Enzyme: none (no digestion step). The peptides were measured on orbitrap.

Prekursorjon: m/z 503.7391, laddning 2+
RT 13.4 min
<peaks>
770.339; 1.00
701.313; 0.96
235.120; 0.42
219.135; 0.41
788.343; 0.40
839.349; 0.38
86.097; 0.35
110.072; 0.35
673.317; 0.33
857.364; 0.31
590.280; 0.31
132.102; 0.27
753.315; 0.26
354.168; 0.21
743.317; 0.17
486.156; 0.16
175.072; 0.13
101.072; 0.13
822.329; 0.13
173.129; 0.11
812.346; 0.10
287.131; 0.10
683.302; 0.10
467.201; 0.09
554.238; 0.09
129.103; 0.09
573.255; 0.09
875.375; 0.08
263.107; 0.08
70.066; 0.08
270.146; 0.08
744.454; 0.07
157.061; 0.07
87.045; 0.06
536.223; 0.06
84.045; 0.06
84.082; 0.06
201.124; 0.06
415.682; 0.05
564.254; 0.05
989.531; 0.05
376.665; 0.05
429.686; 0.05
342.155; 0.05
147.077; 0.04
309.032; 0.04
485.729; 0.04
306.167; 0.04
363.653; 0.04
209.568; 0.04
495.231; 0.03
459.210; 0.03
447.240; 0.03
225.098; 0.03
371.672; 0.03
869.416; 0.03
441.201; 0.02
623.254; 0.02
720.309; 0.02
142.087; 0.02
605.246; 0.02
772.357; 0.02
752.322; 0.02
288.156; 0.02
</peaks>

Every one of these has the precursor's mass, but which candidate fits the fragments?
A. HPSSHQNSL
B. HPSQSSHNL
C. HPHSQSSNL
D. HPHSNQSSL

Selected: D, HPHSNQSSL.

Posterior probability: 0.99
Assigned peaks: y1+ +L at 132.10, y2+ +S at 219.14, y3+ +S at 306.17, y7+ at 772.36, y8+ +P at 869.42, b2+ +HP at 235.12, b4+ +HS at 459.21, b5+ +N at 573.26, b5++ at 287.13, b6+ +Q at 701.31, b7+ +S at 788.34, b8+ +S at 875.38, y2-H2O+ at 201.12, y3-H2O+ at 288.16, b3-H2O+ at 354.17, b4-H2O+ at 441.20, b6-H2O+ at 683.30, b6-H2O++ at 342.16, b7-H2O+ at 770.34, b8-H2O+ at 857.36, a6+ at 673.32, parent-NH3++ at 495.23, internal SS-CO at 147.08, internal SS-H2O at 157.06, internal SS at 175.07, internal HS at 225.10, internal HSNQ at 467.20, internal PHSNQ at 564.25, Imm-P at 70.07, Imm-Q-NH3 at 84.05, Imm-L/I at 86.10, Imm-Q at 101.07, Imm-H at 110.07